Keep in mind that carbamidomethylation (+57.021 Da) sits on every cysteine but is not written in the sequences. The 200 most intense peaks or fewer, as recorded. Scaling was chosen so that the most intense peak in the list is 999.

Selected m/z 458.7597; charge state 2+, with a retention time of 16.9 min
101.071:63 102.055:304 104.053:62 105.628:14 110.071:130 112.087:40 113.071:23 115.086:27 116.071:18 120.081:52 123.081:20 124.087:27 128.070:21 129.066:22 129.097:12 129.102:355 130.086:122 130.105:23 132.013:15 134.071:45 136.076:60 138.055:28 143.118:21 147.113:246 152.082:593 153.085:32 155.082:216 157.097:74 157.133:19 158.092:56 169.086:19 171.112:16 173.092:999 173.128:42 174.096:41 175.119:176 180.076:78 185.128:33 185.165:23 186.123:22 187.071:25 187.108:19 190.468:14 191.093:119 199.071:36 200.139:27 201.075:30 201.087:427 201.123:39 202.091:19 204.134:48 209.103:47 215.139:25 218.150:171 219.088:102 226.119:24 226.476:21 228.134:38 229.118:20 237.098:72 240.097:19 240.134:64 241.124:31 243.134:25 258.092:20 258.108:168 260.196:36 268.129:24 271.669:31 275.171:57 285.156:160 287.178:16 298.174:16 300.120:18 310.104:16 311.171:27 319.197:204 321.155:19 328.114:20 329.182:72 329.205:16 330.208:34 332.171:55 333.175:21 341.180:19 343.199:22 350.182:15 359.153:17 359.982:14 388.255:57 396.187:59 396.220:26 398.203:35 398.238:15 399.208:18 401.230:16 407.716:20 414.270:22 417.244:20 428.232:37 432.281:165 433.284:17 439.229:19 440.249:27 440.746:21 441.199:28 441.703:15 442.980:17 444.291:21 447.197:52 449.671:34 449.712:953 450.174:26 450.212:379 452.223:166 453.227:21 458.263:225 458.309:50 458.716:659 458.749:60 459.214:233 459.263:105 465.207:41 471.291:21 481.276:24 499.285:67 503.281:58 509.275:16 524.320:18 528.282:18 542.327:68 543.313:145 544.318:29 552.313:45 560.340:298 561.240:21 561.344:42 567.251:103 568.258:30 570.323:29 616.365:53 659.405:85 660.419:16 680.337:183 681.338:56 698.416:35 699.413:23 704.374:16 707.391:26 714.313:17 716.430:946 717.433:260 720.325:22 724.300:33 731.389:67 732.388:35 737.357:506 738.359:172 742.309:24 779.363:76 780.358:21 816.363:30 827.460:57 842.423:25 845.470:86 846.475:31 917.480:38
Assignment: AQ(deam)GVQLTAK (99%)
Chemical formula: C39H69N11O14
Calculated monoisotopic mass: 915.5025 Da
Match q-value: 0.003
Annotated peaks: a_2 (173.092), y_7 (716.430), b_2 (201.087), y_1-H2O (129.102), y_5 (560.340), y_7 iso1 (717.433), y_1 (147.113), y_3 (319.197), y_2 (218.150), b_3 (258.108), y_4 (432.281), internal GVQ (285.156), y_5-NH3 (543.313), y_1-NH3 (130.086), y_8 (845.470), y_6 (659.405), y_5-H2O (542.327), imm Q (101.071), y_8-H2O (827.460), y_5 iso1 (561.344), a_2 iso1 (174.096), y_2-NH3 (201.123), y_7-H2O (698.416), y_6++ (330.208), y_5-H2O++ (271.669), y_8 iso1 (846.475), y_5-NH3 iso1 (544.318), y_2-H2O (200.139), y_1-H2O iso1 (130.105), internal QLT (343.199), y_4-H2O (414.270), b_3-H2O (240.097), b_2 iso1 (202.091), y_4 iso1 (433.284), internal GVQL (398.238)

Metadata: Enzyme: trypsin. Tandem mass spectra were obtained on Orbitrap Exploris 480 by means of HCD fragmentation.